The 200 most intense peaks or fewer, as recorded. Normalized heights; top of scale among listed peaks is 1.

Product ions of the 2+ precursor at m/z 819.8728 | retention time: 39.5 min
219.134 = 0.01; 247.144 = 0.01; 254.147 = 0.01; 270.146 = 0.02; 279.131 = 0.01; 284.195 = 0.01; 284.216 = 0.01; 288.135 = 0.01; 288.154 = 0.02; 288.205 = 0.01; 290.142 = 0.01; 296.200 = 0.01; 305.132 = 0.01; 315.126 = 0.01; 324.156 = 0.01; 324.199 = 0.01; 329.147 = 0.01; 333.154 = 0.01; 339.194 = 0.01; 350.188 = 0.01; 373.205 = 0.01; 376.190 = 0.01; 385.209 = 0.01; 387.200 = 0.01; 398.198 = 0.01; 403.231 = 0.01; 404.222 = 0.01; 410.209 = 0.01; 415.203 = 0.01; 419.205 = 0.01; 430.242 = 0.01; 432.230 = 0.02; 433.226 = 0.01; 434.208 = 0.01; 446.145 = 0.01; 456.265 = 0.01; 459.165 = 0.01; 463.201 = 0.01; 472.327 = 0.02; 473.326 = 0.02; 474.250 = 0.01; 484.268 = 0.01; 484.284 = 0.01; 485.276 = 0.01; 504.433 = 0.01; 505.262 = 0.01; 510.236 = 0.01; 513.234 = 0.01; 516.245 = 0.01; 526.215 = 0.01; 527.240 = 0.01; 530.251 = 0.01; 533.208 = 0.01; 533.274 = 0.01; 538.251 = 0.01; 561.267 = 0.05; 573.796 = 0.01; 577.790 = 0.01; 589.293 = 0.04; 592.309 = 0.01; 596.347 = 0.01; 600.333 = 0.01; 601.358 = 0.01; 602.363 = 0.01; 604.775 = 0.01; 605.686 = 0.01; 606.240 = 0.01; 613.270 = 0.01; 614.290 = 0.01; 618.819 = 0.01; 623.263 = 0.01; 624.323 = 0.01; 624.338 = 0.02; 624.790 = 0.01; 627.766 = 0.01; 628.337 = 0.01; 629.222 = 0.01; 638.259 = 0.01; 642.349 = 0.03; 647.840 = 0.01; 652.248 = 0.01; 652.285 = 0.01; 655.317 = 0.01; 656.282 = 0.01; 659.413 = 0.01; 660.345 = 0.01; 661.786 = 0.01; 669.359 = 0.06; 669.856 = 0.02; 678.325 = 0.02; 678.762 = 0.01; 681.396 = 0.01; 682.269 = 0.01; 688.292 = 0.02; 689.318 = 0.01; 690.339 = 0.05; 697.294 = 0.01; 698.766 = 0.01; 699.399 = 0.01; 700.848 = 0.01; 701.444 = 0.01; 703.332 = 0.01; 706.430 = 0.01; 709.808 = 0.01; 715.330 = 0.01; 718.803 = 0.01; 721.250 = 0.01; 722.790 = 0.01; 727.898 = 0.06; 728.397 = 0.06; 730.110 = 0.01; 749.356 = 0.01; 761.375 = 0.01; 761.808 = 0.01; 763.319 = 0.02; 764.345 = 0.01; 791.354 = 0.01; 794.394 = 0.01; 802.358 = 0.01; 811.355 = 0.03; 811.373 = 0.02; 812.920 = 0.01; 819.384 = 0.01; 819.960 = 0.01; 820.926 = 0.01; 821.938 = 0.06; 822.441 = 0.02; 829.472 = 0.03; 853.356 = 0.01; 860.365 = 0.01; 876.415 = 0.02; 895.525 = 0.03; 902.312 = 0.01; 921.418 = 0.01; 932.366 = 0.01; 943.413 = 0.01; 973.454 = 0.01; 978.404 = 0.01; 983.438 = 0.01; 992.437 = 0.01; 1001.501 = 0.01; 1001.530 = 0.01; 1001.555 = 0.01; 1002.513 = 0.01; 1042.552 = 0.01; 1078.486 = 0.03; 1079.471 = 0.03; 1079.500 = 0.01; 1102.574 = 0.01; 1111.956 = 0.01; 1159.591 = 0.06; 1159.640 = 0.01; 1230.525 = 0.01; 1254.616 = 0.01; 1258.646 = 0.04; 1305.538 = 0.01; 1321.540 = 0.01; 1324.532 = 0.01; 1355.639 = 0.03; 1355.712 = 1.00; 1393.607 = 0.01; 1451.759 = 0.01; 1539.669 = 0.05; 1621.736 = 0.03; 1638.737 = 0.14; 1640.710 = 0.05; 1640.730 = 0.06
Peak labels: 290.142 is y2 | 403.231 is y3 | 589.293 is y5 | 690.339 is y6 | 876.415 is y7 | 1078.486 is y9 | 1321.540 is y11 | 1539.669 is y13 | 247.144 is b2 | 432.230 is b4 | 561.267 is b5 | 763.319 is b7 | 973.454 is y8-H2O | 652.285 is y11-H2O(2+) | 688.292 is y12-NH3(2+) | 415.203 is b4-NH3 | 932.366 is b8-NH3 | 533.274 is a5 | 811.355 is precursor-NH3(2+) | 1638.737 is precursor
Matches: {"VFANESDWTDALDR": "highly likely"}
Mods: none | Elemental formula: C71H103N19O26 | Monoisotopic mass: 1637.7322 Da | Precursor mass error: -0.7 ppm | Intensity explained: 16% | Bond coverage: 10 of 13 | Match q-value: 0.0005 | From protein: M61 glycyl aminopeptidase (CCNA_02622, A0A0H3CCL1) | Organism: Caulobacter vibrioides | Specificity: one end was not made by the enzyme | Residues whose order the peaks leave open: S6-D7, D10-A11, D13-R14

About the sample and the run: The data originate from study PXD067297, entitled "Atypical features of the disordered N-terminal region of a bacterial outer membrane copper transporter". organism=Caulobacter vibrioides NA1000. Recorded for this sample: strain: NA1000; medium: PYE. Proteins were proteolysed with trypsin. MS/MS acquired on timsTOF Pro.